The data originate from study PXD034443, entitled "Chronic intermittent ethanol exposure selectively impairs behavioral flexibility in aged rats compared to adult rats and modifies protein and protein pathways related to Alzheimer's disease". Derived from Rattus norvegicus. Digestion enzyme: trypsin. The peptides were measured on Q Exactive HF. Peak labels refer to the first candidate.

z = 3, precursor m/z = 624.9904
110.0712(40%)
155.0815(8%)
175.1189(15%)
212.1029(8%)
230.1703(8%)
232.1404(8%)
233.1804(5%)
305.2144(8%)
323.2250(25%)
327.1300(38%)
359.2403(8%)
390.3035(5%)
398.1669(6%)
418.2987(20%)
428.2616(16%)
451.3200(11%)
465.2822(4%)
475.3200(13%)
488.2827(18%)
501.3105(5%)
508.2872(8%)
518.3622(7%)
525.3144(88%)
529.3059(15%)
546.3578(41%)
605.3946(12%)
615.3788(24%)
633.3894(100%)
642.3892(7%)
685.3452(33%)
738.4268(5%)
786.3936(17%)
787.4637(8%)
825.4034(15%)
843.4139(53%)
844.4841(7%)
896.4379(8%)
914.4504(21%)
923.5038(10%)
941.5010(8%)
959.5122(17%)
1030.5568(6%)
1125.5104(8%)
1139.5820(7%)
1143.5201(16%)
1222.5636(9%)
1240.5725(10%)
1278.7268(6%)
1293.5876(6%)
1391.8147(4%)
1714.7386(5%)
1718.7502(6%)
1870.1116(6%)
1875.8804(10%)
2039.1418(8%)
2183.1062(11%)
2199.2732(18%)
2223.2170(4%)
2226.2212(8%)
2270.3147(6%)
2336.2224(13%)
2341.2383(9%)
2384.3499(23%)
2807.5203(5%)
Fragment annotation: 155.0815 is int PG, 175.1189 is y1, 212.1029 is int PGG, 232.1404 is y2, 305.2144 is cleaved tag, 327.1300 is int PGGD, 390.3035 is a1, 398.1669 is int PGGDA, 418.2987 is b1, 428.2616 is y4, 475.3200 is b2, 508.2872 is y5-17, 518.3622 is a3, 525.3144 is y5, 546.3578 is b3, 605.3946 is a4, 615.3788 is b4-18, 633.3894 is b4, 685.3452 is y6, 786.3936 is y7, 787.4637 is b6, 825.4034 is y8-18, 843.4139 is y8, 844.4841 is b7, 896.4379 is y9-18, 914.4504 is y9, 941.5010 is b8-18, 959.5122 is b8, 1030.5568 is b9, 1125.5104 is y12-18, 1143.5201 is y12, 1222.5636 is y13-18, 1240.5725 is y13
Putative peptide: [+304.2071]-LGASPGGDAGTC[+57.0215]PPVGR
Confidence in the match: very high, 99%
Also possible: none
Formula: C72[13C]7H130N22[15N]2O26S
Precursor mass error: +0.5 ppm
Matched intensity: 68%
Bonds covered: 15 of 16
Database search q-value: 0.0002
From protein: Cortactin-binding protein 2 (Cttnbp2, Q2IBD4)
Residues: 507-523
Residues the ladder does not order: P14-V15